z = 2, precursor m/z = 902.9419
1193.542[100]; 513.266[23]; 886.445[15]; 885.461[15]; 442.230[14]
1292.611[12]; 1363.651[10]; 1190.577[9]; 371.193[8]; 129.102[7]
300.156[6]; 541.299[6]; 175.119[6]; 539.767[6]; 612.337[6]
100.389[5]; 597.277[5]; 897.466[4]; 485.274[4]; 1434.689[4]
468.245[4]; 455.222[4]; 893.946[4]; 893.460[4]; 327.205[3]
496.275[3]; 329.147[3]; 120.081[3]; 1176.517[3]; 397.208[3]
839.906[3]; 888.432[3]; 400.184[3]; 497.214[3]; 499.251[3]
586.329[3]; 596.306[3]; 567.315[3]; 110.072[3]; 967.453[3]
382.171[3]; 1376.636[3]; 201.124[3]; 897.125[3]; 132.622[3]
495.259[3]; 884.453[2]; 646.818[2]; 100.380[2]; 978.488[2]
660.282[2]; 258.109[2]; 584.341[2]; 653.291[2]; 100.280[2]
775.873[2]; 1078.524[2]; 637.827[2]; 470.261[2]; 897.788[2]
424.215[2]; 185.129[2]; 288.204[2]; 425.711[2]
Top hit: ADLAAAVPENSLGEYER - 0.99
Elemental formula: C77H121N21O29
Calculated monoisotopic mass: 1803.8639 Da
Intensity explained: 59%
Bond coverage: 8 of 16
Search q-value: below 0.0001
Neutral mass: 1803.869 Da
Residues the ladder does not order: A1-L3, P8-E9, N10-L12, G13-E16
Annotated peaks: 175.119 is y1, 185.129 is internal-LA, 201.124 is internal-SL, 300.156 is b3, 327.205 is internal-LAAA, 371.193 is b4, 397.208 is internal-AVPE, 424.215 is b5-H2O, 442.230 is b5, 485.274 is a6, 495.259 is b6-H2O, 513.266 is b6, 584.341 is a7, 597.277 is y10²⁺, 612.337 is b7, 646.818 is y11²⁺, 653.291 is y5, 967.453 is y8, 1176.517 is y10-NH3, 1193.542 is y10, 1292.611 is y11, 1363.651 is y12, 1434.689 is y13

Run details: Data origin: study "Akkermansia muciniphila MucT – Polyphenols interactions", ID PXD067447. Species sampled: Akkermansia muciniphila ATCC BAA-835. The sample: strain: MucT (ATCC BAA-835); material: cells; medium: basal medium; treatment: vehicle control; time: 12 h. The digest was prepared with trypsin. Precursors were fragmented using HCD; instrument: Orbitrap Exploris 480.